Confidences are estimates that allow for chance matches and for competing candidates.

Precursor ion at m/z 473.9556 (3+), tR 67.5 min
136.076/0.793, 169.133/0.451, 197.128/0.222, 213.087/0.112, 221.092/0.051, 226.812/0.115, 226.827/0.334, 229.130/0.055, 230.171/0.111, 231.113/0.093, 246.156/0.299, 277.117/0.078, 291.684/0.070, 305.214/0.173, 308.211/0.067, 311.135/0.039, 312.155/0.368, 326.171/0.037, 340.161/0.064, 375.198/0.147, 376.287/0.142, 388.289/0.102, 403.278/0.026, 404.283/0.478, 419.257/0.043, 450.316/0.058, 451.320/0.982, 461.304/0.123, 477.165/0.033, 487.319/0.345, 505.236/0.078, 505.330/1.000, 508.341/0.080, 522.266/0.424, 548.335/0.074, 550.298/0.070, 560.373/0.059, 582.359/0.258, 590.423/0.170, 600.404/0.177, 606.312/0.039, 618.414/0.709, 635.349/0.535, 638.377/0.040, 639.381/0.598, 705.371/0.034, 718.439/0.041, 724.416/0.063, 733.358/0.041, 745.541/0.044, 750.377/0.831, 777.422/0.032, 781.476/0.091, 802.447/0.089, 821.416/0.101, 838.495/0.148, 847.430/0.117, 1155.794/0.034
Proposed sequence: [TMTpro]-VTIYGMK[TMTpro]
Posterior probability: 0.99
Modifications: a TMTpro tag on the N-terminus and a TMTpro tag on K7 | Chemical formula: C53[13C]14H112N10[15N]4O16S | Theoretical neutral mass: 1418.8453 Da | Precursor mass error: -0.2 ppm | Intensity explained: 52% | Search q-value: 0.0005 | Source protein: General secretory pathway protein K (Bd1587, Q6MMN9) | Taxon: Bdellovibrio bacteriovorus | Neutral mass: 1418.845 Da | Order not fixed by the main ion series: none
Marked peaks: 451.320 y1 | 582.359 y2 | 291.684 y2 2+ | 639.381 y3 | 802.447 y4 | 404.283 b1 | 505.330 b2 | 618.414 b3 | 781.476 b4 | 838.495 b5 | 487.319 b2-H2O | 600.404 b3-H2O | 376.287 a1 | 590.423 a3 | 221.092 internal YG | 136.076 immonium Y | 305.214 cleaved tag

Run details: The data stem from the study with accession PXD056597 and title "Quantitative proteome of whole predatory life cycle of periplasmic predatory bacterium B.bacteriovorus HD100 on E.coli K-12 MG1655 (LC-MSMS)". The sample originates from Bdellovibrio bacteriovorus HD100. Experimental condition: strain: HD100 and K-12 MG1655; material: cell pellet; genotype: wild type; medium: Ca/HEPES buffer. The peptides come from proteins digested with trypsin. MS used: Orbitrap Fusion Lumos.